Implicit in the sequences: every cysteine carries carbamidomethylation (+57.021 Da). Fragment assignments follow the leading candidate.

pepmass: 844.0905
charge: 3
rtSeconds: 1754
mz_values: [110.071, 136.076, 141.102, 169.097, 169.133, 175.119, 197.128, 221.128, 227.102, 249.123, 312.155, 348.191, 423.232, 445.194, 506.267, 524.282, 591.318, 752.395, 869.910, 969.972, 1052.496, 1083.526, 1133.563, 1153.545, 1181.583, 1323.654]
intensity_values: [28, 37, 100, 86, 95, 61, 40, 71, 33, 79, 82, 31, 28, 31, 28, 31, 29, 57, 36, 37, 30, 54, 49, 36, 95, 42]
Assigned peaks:
141.102 a(2)
1181.583 y(21)(2+)
169.133 int. PV-CO
169.097 b(2)
312.155 int. PVD
249.123 int. TF
221.128 int. TF-CO
175.119 y(1)
752.395 y(6)
1083.526 y(19)(2+)
1323.654 y(12)
197.128 int. PV
136.076 imm(Y)
1153.545 y(10)
524.282 y(4)
445.194 int. DLDT
1052.496 y(9)
506.267 y(4)-H2O
110.071 imm(H)
423.232 y(3)
Best hit: PAPVDLSINHYGLTNADLDTTFR (90%)
PTMs: none
Matched intensity: 84%
Bond coverage: 9 of 22
Residues whose order the peaks leave open: P1-A2, P3-V4, D5-Y11, G12-L13, N15-D17, L18-D19, T21-F22

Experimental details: The sample: material: biological traces on historical clothing; extract: SDS-PAGE single band, trypsin digest. Digested with trypsin. For these measurements the instrument was Orbitrap Astral.